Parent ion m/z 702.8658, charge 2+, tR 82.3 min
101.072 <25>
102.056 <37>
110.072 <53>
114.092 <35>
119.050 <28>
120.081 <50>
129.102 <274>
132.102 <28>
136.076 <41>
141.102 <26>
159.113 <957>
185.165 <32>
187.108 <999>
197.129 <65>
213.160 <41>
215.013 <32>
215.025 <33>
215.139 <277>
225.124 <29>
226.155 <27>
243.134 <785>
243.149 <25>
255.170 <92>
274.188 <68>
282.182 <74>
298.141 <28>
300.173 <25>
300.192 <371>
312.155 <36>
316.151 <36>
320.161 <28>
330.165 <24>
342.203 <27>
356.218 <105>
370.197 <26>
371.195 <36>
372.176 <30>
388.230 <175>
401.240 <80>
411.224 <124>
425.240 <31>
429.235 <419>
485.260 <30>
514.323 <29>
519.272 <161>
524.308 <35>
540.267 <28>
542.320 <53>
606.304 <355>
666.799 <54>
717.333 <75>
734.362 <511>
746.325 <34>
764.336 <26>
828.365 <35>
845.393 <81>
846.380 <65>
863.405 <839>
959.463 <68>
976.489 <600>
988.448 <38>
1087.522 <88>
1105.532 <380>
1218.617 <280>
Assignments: 101.072 = imm. Q; 102.056 = imm. E; 159.113 = a2; 185.165 = int(VL-CO); 187.108 = b2; 213.160 = int(VL); 215.139 = int(LE-CO); 225.124 = int(LE-H2O); 243.134 = int(LE); 274.188 = y2; 282.182 = b3-H2O; 300.192 = b3; 342.203 = int(VLE); 356.218 = int(LEI); 371.195 = int(IEQ); 372.176 = int(EIE); 388.230 = y3; 401.240 = a4; 411.224 = b4-H2O; 429.235 = b4; 485.260 = int(LEIE); 514.323 = a5; 519.272 = y4; 524.308 = b5-H2O; 542.320 = b5; 606.304 = y5; 717.333 = y6-NH3; 734.362 = y6; 845.393 = y7-H2O; 846.380 = y7-NH3; 863.405 = y7; 959.463 = y8-NH3; 976.489 = y8; 1087.522 = y9-H2O; 1105.532 = y9; 1218.617 = y10
Ranking:
* SVLEIEQSMNRV, confident
Modified residues: none | Chemical formula: C58H101N17O21S | Precursor error: +6.5 ppm | Bonds covered: 9 of 11 | Protein's organism: Homo sapiens | Precursor neutral mass: 1403.717 Da | Order taken from the database: S1-V2, R11-V12

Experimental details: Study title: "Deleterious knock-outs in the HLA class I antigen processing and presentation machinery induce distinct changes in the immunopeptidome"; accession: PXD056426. Sample species: Homo sapiens. Sample conditions: strain: HAP1; material: cultured cells; extract: HLA class I immunopeptides (W6/32 immunoprecipitation). The peptides were not produced by a protease digestion step. The instrument was Q Exactive HF, and the fragmentation method was HCD.